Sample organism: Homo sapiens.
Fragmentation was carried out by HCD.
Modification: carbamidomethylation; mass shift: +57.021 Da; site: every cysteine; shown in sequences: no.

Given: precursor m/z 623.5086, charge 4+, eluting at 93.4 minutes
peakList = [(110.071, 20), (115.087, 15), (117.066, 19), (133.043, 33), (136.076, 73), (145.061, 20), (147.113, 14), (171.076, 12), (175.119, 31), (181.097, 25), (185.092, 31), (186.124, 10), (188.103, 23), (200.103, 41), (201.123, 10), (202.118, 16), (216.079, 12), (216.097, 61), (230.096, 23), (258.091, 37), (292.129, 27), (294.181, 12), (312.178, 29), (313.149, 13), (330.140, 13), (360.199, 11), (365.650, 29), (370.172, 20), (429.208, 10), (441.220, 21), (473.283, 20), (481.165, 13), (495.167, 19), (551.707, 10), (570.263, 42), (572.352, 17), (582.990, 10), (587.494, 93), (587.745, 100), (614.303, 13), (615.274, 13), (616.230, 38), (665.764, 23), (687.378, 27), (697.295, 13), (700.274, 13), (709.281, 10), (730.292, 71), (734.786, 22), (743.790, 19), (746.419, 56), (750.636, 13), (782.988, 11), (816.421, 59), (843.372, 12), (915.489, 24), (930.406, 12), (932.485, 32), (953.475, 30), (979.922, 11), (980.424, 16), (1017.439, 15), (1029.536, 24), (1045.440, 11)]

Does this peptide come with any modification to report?
No reportable modification.

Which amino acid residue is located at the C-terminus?
Residue: arginine (R).

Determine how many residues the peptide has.
Residue count: 21.

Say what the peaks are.
587.745 (y19^4 M+1); 587.494 (y19^4); 730.292 (y5); 570.263 (y4); 133.043 (immonium C(cam)); 175.119 (y1); 312.178 (y2); 365.650 (y5^2); 441.220 (y3); 145.061 (b2); 110.071 (immonium H); 117.066 (a2); 980.424 (y16^2 M+1); 1017.439 (y8); 615.274 (y15^3); 750.636 (y18^3); 697.295 (y17^3); 843.372 (y6); 930.406 (y7); 979.922 (y16^2); 1045.440 (y17^2); 782.988 (y19^3)

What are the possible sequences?
GSPCMDTCSHLEVSSLCEEHR (0.99)